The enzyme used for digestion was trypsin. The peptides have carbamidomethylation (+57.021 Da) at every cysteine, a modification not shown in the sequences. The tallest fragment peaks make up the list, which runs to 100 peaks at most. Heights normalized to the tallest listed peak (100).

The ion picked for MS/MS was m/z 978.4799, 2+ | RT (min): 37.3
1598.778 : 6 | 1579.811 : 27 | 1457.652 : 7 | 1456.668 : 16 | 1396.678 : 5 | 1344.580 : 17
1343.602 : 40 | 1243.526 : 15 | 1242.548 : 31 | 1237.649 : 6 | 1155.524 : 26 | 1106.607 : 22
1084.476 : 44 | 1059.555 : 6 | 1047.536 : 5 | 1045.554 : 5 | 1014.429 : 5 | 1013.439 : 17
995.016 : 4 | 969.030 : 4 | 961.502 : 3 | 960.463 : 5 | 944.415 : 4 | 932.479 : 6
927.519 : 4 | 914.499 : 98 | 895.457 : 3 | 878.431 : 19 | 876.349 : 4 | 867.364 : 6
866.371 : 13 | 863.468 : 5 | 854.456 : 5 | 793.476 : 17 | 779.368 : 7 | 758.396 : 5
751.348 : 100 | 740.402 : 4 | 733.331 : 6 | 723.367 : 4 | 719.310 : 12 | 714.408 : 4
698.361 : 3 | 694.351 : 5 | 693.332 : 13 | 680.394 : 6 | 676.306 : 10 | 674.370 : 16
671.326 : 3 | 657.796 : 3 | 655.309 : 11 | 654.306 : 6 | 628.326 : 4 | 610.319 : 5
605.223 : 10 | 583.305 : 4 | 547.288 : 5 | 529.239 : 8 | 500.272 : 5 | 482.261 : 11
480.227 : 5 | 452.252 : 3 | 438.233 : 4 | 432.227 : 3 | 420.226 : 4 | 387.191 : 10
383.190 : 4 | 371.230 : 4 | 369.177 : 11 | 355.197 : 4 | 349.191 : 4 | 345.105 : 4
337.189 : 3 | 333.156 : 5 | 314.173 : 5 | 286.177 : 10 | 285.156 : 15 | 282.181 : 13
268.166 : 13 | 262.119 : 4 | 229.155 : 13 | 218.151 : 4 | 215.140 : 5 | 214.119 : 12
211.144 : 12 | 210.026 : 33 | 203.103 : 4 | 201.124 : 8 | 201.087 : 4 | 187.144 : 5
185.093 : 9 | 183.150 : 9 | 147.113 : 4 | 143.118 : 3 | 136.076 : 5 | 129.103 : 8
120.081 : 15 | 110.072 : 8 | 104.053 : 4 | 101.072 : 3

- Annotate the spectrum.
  {"147.11": "y1 +K", "218.15": "y2 +A", "349.19": "y3 +M", "480.23": "y4 +M", "654.31": "y6 +SS", "751.35": "y7 +P", "866.37": "y8 +D", "1013.44": "y9 +F", "1084.48": "y10 +A", "1155.52": "y11 +A", "1242.55": "y12 +S", "1343.60": "y13 +T", "1456.67": "y14 +L", "878.43": "y17^2 +VAE", "201.12": "b2 +LS", "371.23": "b4 +VA", "500.27": "b5 +E", "714.41": "b7 +LT", "129.10": "y1-18", "733.33": "y7-18", "282.18": "b3-18", "482.26": "b5-18", "854.46": "b9-18", "314.17": "int(AEL)", "387.19": "int(SVAE)", "104.05": "immonium M", "120.08": "immonium F"}

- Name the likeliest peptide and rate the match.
  LSVAELTSAAFDPSSMMAK, probability 0.99

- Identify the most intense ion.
  It is y7 at m/z 751.348: the last 7 residues (PSSMMAK), charge 1+.

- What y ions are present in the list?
  y1, y2, y3, y4, y6, y7, y8, y9, y10, y11, y12, y13, y14 and y17.